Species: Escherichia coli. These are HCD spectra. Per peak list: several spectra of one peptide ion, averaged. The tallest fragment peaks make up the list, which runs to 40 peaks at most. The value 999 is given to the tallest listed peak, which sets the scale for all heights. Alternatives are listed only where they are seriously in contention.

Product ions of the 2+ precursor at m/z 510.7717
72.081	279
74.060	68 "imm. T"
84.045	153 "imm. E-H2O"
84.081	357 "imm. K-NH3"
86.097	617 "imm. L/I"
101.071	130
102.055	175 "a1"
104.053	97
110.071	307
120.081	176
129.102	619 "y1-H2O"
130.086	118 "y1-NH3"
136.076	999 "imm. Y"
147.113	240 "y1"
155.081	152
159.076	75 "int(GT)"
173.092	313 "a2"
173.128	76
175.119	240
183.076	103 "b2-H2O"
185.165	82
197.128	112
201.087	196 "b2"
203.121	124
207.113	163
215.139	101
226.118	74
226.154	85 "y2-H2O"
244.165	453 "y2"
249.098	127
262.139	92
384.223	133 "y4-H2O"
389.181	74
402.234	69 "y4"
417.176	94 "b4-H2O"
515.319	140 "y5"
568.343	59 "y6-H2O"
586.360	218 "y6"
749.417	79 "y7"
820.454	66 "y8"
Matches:
#1 EAAYALGTPK | 0.99
Elemental formula: C46H73N11O15
Intensity explained: 69%
From protein: Phosphate transport system permease protein PstA (pstA, P07654)
Position in protein: 185-194